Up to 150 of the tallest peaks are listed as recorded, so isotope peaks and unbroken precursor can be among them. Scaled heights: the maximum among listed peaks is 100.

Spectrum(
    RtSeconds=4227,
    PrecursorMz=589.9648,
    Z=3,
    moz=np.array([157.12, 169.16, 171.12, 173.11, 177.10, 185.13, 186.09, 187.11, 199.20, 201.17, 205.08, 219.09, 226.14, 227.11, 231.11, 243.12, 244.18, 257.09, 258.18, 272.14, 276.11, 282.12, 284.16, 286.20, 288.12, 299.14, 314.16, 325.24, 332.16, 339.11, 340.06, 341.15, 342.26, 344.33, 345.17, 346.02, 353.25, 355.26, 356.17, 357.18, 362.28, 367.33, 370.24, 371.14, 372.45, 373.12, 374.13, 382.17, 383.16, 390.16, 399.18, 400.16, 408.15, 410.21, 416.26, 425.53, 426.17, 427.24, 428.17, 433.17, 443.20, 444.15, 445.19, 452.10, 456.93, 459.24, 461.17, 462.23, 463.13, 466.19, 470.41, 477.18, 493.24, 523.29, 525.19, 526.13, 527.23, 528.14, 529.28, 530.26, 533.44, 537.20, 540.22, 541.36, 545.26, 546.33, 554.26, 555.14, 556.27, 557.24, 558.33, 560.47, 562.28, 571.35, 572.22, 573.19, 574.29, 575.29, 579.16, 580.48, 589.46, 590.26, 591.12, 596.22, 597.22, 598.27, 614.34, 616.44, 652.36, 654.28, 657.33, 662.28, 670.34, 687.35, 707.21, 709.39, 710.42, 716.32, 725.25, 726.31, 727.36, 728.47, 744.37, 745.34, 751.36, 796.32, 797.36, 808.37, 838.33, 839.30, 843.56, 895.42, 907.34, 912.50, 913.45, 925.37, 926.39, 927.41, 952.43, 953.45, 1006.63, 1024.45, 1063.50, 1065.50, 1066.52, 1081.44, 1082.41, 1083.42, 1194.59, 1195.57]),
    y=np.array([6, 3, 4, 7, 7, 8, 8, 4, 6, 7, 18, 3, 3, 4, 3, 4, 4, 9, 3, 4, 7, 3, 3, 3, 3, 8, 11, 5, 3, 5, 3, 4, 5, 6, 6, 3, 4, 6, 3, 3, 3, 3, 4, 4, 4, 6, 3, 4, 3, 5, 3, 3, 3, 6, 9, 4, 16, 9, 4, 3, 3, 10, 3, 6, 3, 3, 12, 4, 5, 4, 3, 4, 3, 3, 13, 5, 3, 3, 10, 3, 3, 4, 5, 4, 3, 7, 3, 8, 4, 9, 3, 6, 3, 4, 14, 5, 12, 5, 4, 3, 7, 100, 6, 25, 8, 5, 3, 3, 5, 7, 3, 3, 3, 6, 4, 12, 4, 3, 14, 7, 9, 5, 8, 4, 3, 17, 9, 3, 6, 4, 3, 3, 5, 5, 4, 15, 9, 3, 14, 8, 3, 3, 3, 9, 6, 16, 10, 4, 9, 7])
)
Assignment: FGANAILGVSLAVC(gsh)K
Reliability: 90%
Other possibilities: nothing close
Molecular formula: C76H126N20O24S2 | Calculated mass: 1766.8695 Da | Precursor mass error: +1.7 ppm | Share of listed intensity explained: 23% | Backbone bonds with an ion: 11 of 14 | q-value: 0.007 | Neutral mass: 1766.873 Da | Residues whose order the peaks leave open: F1-G2, A12-V13, C14-K15
Marked peaks: 177.10 -> a2; 205.08 -> b2; 276.11 -> b3; 344.33 -> b7(2+); 390.16 -> b4; 443.20 -> b5-H2O; 444.15 -> b5-NH3; 445.19 -> b5-NH3 iso1; 461.17 -> b5; 462.23 -> b5 iso1; 555.14 -> y2; 574.29 -> b6; 575.29 -> b6 iso1; 687.35 -> b7; 707.21 -> y4-H2O; 725.25 -> y4; 744.37 -> b8; 745.34 -> b8 iso1; 838.33 -> y5; 907.34 -> y6-H2O; 925.37 -> y6; 926.39 -> y6 iso1; 1024.45 -> y7; 1081.44 -> y8; 1082.41 -> y8 iso1; 1194.59 -> y9; 1195.57 -> y9 iso1

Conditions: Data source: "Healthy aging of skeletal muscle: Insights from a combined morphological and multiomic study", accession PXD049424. The sample derives from Homo sapiens. Label-free proteomic profiling of healthy human skeletal muscle biopsies from two groups, to describe molecular differences in muscle under physiological conditions. The proteomes of the two groups were compared as part of a combined morphological, transcriptomic and proteomic study. Sample details: material: skeletal muscle biopsy; clinical group: healthy (no neuromuscular disorder); extract: whole tissue protein lysate, tryptic digest. Digestion: trypsin. Which instrument and fragmentation? Orbitrap Fusion Lumos and HCD. The fragment scans are low resolution (about ±0.5 m/z).